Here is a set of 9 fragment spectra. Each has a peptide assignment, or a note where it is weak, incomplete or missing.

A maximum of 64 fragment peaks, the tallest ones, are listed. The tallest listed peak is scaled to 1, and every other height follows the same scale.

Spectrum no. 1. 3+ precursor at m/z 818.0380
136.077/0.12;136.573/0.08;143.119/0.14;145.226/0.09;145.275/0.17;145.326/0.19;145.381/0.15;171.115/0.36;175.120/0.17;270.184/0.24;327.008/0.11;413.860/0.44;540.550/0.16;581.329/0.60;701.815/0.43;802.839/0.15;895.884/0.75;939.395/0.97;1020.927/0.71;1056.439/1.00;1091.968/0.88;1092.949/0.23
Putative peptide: GLVAAYSGESDSEEEQERGGPER
Chance of being right: 0.90
Other possibilities: none
Modified residues: none
Assignments: 175.120 = y1 | 701.815 = y12^2+ | 802.839 = y14^2+ | 895.884 = y16^2+ | 939.395 = y17^2+ | 1020.927 = y18^2+ | 1056.439 = y19^2+ | 1091.968 = y20^2+ | 171.115 = b2 | 270.184 = b3 | 143.119 = a2 | 136.077 = Imm-Y

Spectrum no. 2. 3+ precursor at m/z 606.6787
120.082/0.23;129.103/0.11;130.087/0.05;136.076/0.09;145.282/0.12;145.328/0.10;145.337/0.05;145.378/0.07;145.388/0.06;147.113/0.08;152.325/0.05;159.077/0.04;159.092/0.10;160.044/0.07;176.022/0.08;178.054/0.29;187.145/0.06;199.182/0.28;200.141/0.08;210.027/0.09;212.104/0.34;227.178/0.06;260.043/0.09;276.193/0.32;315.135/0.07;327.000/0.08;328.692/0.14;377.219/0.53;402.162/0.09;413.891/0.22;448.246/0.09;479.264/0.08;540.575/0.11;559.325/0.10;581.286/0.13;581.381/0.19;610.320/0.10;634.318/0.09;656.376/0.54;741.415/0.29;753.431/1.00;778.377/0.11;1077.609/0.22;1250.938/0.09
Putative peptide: ILSAENIPNLPPGGGLAGK
Chance of being right: 0.90
Other possibilities: none
Modified residues: none
Assignments: 147.113 = y1 | 559.325 = y7 | 656.376 = y8 | 328.692 = y8^2+ | 753.431 = y9 | 377.219 = y9^2+ | 1077.609 = y12 | 227.178 = b2 | 741.415 = b7 | 129.103 = y1-H2O | 130.087 = y1-NH3 | 610.320 = b6-H2O | 199.182 = a2 | 159.077 = SA internal | 212.104 = PN internal | 402.162 = SAEN internal | 479.264 = PPGGGL internal

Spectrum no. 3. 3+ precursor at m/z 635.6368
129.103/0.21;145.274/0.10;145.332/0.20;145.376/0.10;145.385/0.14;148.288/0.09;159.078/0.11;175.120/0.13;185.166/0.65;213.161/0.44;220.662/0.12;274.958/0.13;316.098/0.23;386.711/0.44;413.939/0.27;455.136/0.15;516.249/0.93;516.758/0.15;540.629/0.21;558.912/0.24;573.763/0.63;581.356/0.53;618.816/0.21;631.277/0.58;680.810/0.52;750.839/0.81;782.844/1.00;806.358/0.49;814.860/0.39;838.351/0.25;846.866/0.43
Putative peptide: VLQGM[+15.9949]VDDGSDDRPAGTR
Chance of being right: 0.90
Other possibilities: none
Modified residues: oxidation on M5
Assignments: 175.120 = y1 | 386.711 = y7^2+ | 516.249 = y10^2+ | 573.763 = y11^2+ | 631.277 = y12^2+ | 680.810 = y13^2+ | 782.844 = y15^2+ | 846.866 = y16^2+ | 213.161 = b2 | 750.839 = y15-CH4SO^2+ | 838.351 = y16-NH3^2+ | 806.358 = b16-H2O^2+ | 185.166 = a2 | 159.078 = GT internal

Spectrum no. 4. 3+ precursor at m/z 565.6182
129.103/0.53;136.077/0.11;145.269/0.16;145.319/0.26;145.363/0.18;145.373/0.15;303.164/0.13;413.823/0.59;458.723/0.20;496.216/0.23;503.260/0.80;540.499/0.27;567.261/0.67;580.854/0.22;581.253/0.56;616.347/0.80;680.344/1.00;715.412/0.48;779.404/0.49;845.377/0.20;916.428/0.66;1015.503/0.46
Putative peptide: VRM[+15.9949]QGQEAVLAM[+15.9949]SSR
Chance of being right: 0.90
Other possibilities: none
Modified residues: oxidation on M3 and oxidation on M12
Assignments: 496.216 = y4 | 567.261 = y5 | 680.344 = y6 | 779.404 = y7 | 845.377 = b7 | 916.428 = b8 | 458.723 = b8^2+ | 1015.503 = b9 | 503.260 = y5-CH4SO | 715.412 = y7-CH4SO

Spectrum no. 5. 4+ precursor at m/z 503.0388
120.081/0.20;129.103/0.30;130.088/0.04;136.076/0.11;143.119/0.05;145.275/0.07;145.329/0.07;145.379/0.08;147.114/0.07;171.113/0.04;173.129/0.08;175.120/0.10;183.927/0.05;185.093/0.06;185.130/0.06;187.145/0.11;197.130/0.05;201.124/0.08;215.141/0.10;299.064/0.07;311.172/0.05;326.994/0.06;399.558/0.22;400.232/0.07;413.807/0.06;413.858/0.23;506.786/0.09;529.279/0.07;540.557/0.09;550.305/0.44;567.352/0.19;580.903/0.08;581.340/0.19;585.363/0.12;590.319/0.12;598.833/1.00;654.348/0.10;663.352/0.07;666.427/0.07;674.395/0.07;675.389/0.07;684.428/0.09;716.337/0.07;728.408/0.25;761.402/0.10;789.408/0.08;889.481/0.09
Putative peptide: KIEITVEPSQRPGTAINR
Chance of being right: 0.90
Other possibilities: none
Modified residues: none
Assignments: 175.120 = y1 | 728.408 = y7 | 506.786 = y9^2+ | 550.305 = y10^2+ | 598.833 = y11^2+ | 399.558 = y11^3+ | 663.352 = y12^2+ | 585.363 = b5 | 684.428 = b6 | 590.319 = y11-NH3^2+ | 654.348 = y12-H2O^2+ | 567.352 = b5-H2O | 666.427 = b6-H2O | 173.129 = TV-CO internal | 185.093 = PS internal | 185.130 = AI internal | 187.145 = IT-CO internal | 197.130 = IT-H2O internal | 201.124 = TV internal | 215.141 = IT internal

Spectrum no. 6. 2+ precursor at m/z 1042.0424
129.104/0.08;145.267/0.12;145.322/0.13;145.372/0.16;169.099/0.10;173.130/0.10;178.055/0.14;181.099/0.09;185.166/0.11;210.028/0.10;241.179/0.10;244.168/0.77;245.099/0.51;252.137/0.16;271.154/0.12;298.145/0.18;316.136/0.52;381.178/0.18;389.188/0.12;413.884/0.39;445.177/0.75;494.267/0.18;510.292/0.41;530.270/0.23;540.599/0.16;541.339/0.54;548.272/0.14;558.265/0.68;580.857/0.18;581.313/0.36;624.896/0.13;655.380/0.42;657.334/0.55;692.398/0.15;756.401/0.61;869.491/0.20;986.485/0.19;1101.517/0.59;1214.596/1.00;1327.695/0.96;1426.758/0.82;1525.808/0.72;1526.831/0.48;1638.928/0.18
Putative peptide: M[+15.9949]PAEIVVLLDSEDNPSLPK
Chance of being right: 0.99
Other possibilities: none
Modified residues: oxidation on M1
Assignments: 244.168 = y2 | 541.339 = y5 | 655.380 = y6 | 986.485 = y9 | 1101.517 = y10 | 1214.596 = y11 | 1327.695 = y12 | 1426.758 = y13 | 1525.808 = y14 | 1638.928 = y15 | 245.099 = b2 | 316.136 = b3 | 445.177 = b4 | 558.265 = b5 | 657.334 = b6 | 756.401 = b7 | 869.491 = b8 | 129.104 = y1-H2O | 181.099 = b2-CH4SO | 252.137 = b3-CH4SO | 381.178 = b4-CH4SO | 494.267 = b5-CH4SO | 530.270 = a5 | 169.099 = PA internal | 298.145 = PAE internal

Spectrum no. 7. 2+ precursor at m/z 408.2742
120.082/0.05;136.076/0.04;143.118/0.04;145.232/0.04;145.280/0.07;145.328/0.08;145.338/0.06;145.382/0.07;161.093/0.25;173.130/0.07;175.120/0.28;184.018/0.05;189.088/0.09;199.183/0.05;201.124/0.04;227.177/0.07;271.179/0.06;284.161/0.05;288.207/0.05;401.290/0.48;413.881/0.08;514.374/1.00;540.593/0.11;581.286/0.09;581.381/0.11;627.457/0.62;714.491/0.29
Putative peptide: TSLLLLR
Chance of being right: 0.50
Other possibilities: TSLILIR (prob. 0.50)
Assignments, assuming the first: 175.120 = y1 | 288.207 = y2 | 401.290 = y3 | 514.374 = y4 | 627.457 = y5 | 714.491 = y6 | 189.088 = b2 | 271.179 = y2-NH3 | 284.161 = b3-H2O | 161.093 = a2 | 173.130 = SL-CO internal | 199.183 = LL-CO internal | 201.124 = SL internal | 227.177 = LL internal

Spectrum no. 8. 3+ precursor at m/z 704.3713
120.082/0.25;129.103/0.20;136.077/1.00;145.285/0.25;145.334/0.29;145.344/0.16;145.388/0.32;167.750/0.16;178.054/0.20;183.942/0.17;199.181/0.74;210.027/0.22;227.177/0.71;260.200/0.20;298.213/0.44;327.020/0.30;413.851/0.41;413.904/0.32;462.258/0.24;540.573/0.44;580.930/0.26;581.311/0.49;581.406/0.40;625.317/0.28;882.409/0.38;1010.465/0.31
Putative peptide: LLAIVADLYEQEQYSDLK
Chance of being right: 0.90
Other possibilities: none
Modified residues: none
Assignments: 260.200 = y2 | 462.258 = y4 | 625.317 = y5 | 882.409 = y7 | 1010.465 = y8 | 227.177 = b2 | 298.213 = b3 | 581.406 = b6 | 129.103 = y1-H2O | 199.181 = a2 | 136.077 = Imm-Y

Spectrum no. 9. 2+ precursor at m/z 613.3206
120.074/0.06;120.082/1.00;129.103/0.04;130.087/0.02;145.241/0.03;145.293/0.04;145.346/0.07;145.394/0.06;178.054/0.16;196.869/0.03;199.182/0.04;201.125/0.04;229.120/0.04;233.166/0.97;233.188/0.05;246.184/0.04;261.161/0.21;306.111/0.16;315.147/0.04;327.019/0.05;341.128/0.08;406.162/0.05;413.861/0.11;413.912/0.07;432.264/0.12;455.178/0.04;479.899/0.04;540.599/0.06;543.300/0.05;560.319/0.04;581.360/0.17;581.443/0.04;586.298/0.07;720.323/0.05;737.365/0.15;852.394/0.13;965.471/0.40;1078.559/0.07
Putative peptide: FLLKENWFE
Chance of being right: 0.85
Other possibilities: other (prob. 0.15)
Modified residues: none
Assignments: 852.394 = y6 | 965.471 = y7 | 261.161 = b2 | 1078.559 = b8 | 233.166 = a2 | 120.082 = Imm-F

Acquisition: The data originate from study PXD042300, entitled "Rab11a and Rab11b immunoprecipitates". Source organism: Homo sapiens. The study maps the protein interaction networks of the small GTPases RAB11A and RAB11B separately. FLAG-tagged RAB11A or RAB11B was expressed in HEK293T cells, immunoprecipitated, separated by SDS-PAGE and analysed by LC-MS/MS to find interactors unique to each paralog. Proteolysis was carried out with trypsin. Instrument: Q Exactive HF (fragmentation by HCD).